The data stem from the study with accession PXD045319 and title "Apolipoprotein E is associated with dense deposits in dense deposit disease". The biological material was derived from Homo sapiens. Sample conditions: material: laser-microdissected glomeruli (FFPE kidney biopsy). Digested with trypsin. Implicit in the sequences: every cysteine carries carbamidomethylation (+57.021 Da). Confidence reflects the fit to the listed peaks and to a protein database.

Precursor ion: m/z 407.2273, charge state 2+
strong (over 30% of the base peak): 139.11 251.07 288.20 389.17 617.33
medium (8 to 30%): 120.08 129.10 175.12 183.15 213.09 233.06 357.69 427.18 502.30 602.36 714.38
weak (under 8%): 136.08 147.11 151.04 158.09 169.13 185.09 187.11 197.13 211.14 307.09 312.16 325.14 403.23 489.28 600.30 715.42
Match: VPDVDIR 99%
Error: +1.0 ppm
From protein: Neuroblast differentiation-associated protein AHNAK (AHNAK, Q09666)
Measured neutral mass: 812.440 Da
Residues whose order the peaks leave open: none
Matched peaks: 175.12: y1 +R; 288.20: y2 +I; 403.23: y3 +D; 502.30: y4 +V; 617.33: y5 +D; 714.38: y6 +P; 357.69: y6(2+); 197.13: b2 +VP; 312.16: b3 +D; 158.09: y1-17; 600.30: y5-17; 169.13: a2; 427.18: int. PDVD